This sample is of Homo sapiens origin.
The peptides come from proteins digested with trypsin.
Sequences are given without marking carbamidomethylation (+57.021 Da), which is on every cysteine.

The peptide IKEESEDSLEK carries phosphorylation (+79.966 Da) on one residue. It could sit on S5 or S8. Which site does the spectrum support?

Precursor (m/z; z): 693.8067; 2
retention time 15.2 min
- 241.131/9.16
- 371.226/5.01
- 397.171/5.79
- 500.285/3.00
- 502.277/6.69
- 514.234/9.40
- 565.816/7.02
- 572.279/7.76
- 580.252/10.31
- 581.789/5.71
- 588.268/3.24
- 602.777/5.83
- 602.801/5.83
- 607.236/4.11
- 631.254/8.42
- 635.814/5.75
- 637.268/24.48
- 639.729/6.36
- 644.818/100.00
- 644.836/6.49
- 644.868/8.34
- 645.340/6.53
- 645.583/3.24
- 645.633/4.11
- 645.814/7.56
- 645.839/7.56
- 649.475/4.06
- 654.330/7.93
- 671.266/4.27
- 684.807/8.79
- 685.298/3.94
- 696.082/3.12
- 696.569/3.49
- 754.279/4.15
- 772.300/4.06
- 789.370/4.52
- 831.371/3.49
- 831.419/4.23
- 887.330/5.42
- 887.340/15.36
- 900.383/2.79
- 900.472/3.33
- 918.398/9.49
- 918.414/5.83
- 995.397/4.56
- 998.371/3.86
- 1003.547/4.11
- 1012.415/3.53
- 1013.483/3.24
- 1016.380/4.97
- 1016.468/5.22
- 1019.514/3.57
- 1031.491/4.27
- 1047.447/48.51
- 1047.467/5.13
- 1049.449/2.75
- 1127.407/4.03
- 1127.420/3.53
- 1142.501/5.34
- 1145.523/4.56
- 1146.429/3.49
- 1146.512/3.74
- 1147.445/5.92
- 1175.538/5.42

The peptide is IKEESEDS(ph)LEK, with the modification on S8. Localization to S8 is in line with y5 at 671.266 and b7 at 831.371; localization to S5 is not.

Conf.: 99%
Peak assignments:
671.266: y5
887.340: y7
1016.380: y8
637.268: y10²⁺
371.226: b3
831.371: b7
998.371: b8
789.370: y7-H3PO4
918.398: y8-H3PO4
1047.447: y9-H3PO4
1127.420: y9-H2O
1175.538: y10-H3PO4
588.268: y10-H3PO4²⁺
900.383: b8-H3PO4
1013.483: b9-H3PO4
644.818: p-H3PO4²⁺
684.807: p-H2O²⁺
685.298: p-NH3²⁺